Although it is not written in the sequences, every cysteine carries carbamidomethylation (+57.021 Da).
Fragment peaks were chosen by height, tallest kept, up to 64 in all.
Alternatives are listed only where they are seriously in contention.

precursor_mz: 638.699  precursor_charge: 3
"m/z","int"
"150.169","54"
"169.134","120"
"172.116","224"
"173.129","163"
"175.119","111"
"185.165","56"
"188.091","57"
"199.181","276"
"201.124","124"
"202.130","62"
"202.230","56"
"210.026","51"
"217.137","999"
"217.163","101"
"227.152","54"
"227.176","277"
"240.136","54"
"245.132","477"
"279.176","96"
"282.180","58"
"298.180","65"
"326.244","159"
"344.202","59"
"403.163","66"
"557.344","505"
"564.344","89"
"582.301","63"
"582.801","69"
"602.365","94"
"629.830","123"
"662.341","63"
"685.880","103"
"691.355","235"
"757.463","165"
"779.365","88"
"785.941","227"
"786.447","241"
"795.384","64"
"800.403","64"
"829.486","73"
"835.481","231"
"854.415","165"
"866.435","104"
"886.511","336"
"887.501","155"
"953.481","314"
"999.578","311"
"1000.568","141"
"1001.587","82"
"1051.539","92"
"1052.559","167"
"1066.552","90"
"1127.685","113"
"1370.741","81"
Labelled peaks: 175.119 (y1+) | 557.344 (y5+) | 279.176 (y5++) | 757.463 (y7+) | 886.511 (y8+) | 999.578 (y9+) | 1127.685 (y10+) | 564.344 (y10++) | 1370.741 (y12+) | 685.880 (y12++) | 785.941 (y14++) | 835.481 (y15++) | 245.132 (b2+) | 344.202 (b3+) | 217.137 (a2+) | 173.129 (internal VT-CO) | 201.124 (internal VT) | 298.180 (internal SLP) | 786.447 (y14++ iso1)
Peptide candidates:
1. MLVTVNEKLESLPVSVR (prob. 99%)
Calculated monoisotopic mass: 1913.0656 Da
Share of listed intensity explained: 53%
Bonds covered: 9 of 16
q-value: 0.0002
Order taken from the database: M1-L2, T4-V5, N6-E7, S11-L12, P13-V16

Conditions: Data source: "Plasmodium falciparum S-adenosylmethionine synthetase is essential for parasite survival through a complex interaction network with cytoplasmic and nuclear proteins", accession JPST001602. The sample: organism: Plasmodium falciparum; strain: NF54; extract: streptavidin pull-down of biotinylated proteins; method: nanoLC-MS/MS Orbitrap Exploris 480 DDA positive mode. Digestion: trypsin. Precursor fragmentation: HCD.